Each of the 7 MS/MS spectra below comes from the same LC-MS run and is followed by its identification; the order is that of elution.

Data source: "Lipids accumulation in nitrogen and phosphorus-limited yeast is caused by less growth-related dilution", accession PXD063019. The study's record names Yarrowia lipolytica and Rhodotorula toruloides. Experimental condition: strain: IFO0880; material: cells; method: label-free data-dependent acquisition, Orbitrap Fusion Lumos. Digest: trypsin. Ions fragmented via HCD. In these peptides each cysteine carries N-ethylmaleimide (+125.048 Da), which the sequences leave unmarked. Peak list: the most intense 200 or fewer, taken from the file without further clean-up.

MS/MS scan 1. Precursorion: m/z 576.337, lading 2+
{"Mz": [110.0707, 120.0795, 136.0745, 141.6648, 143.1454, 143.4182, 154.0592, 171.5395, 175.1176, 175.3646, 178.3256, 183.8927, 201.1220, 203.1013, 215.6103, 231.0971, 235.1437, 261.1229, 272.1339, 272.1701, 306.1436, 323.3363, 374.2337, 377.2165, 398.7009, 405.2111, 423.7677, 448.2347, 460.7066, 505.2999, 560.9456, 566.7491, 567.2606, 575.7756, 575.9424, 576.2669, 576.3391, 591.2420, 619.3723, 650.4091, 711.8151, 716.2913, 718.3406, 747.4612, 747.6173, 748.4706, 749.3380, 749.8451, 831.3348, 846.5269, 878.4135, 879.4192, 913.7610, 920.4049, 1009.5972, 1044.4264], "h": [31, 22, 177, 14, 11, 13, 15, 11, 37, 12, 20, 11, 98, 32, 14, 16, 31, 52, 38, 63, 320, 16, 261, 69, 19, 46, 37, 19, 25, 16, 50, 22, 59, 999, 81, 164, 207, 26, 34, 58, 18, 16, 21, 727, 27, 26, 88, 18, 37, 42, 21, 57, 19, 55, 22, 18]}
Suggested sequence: AAYVPPHLRK
Match confidence: 0.90
What each peak is: y6 747.46; b3 306.14; y6(2+) 374.23; p(2+) 576.34; imm. Y 136.07; a4 377.22; y5 650.41; b4 405.21; y7 846.53; y7(2+) 423.77; imm. H 110.07; y6 iso1 748.47; y8 1009.60; y8(2+) 505.30

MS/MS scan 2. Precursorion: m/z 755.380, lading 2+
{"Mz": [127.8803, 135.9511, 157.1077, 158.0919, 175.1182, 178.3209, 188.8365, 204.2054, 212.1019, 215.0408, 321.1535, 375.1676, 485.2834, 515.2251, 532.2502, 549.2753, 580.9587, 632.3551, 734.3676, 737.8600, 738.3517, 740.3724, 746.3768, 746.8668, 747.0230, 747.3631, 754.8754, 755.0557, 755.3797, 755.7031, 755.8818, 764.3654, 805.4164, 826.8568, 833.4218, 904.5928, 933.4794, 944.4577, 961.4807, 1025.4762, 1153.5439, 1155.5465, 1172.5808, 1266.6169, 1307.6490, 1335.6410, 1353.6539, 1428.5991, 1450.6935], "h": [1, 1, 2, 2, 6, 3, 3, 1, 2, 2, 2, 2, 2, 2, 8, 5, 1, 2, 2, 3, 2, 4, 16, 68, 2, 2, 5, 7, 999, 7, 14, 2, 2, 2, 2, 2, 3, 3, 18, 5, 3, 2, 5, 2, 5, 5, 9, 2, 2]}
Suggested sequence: RSLQFNSQPNYR
Match confidence: 0.99
What each peak is: p(2+) 755.38; p-17(2+) 746.87; b8 961.48; p-18(2+) 746.38; p(2+) iso1 755.88; y11 1353.65; y4-17 532.25; y1 175.12; y4 549.28; a11 1307.65; b11 1335.64; y8 1025.48; b10 1172.58; b8-17 944.46; y9 1153.54; b5 632.36; internal-PN 212.10; p-17(2+) iso1 747.36; y6 764.37; y10 1266.62; b7 833.42; y2-17 321.15; b10-17 1155.55; y1-17 158.09; y1-18 157.11; internal-PNY 375.17; b4 485.28

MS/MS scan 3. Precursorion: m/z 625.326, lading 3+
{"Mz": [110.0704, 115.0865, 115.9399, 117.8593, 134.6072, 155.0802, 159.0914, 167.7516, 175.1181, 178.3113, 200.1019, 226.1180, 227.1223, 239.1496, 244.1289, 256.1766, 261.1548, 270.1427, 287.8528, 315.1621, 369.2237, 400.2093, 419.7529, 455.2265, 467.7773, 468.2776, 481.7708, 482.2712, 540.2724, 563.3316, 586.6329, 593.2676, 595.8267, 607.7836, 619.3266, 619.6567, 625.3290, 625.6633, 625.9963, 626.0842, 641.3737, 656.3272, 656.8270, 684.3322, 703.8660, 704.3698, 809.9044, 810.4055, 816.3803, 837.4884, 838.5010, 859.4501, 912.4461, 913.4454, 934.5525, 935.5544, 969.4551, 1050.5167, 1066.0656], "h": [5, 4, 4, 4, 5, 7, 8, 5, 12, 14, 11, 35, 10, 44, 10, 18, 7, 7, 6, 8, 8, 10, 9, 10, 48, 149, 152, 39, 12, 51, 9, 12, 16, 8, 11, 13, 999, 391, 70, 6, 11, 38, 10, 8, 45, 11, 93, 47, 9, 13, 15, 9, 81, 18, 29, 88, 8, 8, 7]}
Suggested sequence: VRPDSELDGWRPPPPR
Match confidence: 0.99
What each peak is: p(3+) 625.33; p(3+) iso1 625.66; y8(2+) 481.77; y14(2+) 809.90; b8 912.45; p(3+) iso2 626.00; y5 563.33; y14(2+) iso1 810.41; y12(2+) 703.87; b2-17 239.15; y8(2+) iso1 482.27; b11(2+) 656.33; b4-17(2+) 226.12; b8 iso1 913.45; b2 256.18; y10(2+) 595.83; p-18(3+) iso1 619.66; y14(3+) 540.27; y1 175.12; y12(2+) iso1 704.37; p-18(3+) 619.33; b11(2+) iso1 656.83; internal-GWR 400.21; imm. W 159.09; b6 684.33; y3 369.22

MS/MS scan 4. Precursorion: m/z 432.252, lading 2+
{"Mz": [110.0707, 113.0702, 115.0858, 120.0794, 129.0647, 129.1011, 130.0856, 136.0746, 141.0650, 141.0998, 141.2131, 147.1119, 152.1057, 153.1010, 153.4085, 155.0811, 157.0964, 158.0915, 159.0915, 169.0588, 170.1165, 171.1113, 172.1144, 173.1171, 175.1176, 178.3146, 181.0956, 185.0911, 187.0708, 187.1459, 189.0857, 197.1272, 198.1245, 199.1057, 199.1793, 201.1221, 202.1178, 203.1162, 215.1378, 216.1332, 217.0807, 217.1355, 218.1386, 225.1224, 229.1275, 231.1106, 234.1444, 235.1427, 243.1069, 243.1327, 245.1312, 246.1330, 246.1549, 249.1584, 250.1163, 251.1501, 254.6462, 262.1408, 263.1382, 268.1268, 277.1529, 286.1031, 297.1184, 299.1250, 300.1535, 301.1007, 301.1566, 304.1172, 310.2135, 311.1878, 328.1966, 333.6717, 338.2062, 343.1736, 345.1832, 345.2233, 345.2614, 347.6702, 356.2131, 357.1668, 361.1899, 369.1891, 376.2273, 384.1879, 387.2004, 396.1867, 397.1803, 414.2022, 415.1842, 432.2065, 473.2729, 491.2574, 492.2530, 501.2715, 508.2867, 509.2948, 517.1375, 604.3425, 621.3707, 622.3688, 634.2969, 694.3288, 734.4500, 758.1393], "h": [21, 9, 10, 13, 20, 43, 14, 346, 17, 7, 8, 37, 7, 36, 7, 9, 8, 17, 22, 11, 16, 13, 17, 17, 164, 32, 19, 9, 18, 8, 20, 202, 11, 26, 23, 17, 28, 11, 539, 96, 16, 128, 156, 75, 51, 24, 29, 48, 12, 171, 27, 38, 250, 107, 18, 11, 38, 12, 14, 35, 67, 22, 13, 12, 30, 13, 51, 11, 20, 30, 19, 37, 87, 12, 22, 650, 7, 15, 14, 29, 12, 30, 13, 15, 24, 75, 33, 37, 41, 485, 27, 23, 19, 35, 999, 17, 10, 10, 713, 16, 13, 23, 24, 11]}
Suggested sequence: ELLYVAR
Match confidence: 0.99
What each peak is: y4 508.29; y5 621.37; y3 345.22; a2 215.14; imm. Y 136.07; y2 246.15; b2 243.13; y1 175.12; internal-LY-28 249.16; b3-18 338.21; b2-18 225.12; internal-LY 277.15; y2-17 229.13; internal-YV-28 235.14; y4(2+) 254.65; y4-17(2+) 246.13; b4-18 501.27; y5(2+) 311.19; y6 734.45; y4-17 491.26; y3-17 328.20; y1-17 158.09; y4 iso1 509.29; y5 iso1 622.37; b3 356.21; internal-YV 263.14; internal-VA 171.11; y5-17 604.34

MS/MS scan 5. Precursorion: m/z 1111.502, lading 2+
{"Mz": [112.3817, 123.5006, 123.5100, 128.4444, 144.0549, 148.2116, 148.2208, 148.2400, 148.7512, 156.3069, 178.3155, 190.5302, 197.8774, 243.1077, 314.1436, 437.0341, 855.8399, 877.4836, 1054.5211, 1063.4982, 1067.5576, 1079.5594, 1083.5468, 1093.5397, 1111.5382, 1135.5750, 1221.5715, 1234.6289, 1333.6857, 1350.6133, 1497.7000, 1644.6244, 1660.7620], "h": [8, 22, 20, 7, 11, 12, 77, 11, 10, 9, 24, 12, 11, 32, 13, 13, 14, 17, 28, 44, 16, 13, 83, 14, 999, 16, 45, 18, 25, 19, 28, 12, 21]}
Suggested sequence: NQAFTYFEGTPAAYEVEER
Match confidence: 0.90
What each peak is: y11 1221.57; y9 1063.50; b2 243.11; y13 1497.70; y14 1660.76; y12 1350.61; b3 314.14

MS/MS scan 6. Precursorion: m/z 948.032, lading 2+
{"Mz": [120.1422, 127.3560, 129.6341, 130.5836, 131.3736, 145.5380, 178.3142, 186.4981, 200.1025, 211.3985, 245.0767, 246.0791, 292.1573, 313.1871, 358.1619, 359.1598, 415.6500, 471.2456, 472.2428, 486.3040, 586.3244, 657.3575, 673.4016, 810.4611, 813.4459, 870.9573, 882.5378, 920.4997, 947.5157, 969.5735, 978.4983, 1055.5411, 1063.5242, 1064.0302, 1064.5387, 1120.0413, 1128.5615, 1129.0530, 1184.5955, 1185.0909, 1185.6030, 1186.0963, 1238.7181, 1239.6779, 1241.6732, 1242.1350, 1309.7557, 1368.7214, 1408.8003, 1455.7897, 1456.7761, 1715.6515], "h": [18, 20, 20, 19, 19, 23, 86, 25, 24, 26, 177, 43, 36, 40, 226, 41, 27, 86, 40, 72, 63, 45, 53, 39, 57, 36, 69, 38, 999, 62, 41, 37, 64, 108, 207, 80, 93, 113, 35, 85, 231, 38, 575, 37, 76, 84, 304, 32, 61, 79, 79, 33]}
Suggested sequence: SSLAQVAPTASPSLVPTLR
Match confidence: 0.90
What each peak is: y12 1238.72; y13 1309.76; y4 486.30; y8 882.54; b6 586.32; y9 969.57; y14 1408.80; b7 657.36; internal-LAQ 313.19

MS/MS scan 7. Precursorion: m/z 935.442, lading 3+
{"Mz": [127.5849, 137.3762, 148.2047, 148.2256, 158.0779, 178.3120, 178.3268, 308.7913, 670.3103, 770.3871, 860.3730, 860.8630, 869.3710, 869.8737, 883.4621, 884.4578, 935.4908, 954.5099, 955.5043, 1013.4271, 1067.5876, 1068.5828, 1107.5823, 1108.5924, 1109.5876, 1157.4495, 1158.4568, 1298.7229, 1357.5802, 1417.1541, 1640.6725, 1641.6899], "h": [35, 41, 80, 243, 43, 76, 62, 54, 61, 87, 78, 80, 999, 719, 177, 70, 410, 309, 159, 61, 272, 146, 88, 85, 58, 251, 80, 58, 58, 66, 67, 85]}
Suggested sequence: YVHELGALALPPDASLGSCDASSSYR
Match confidence: 0.90
What each peak is: y16(2+) 869.37; y16(2+) iso1 869.87; b9 954.51; b10 1067.59; y10 1157.45; b8 883.46; b10 iso1 1068.58; b7 770.39; y15 iso1 1641.69; y10 iso1 1158.46; y16-17(2+) 860.86; y16-18(2+) 860.37; b8 iso1 884.46; y15 1640.67; y6 670.31; y12 1357.58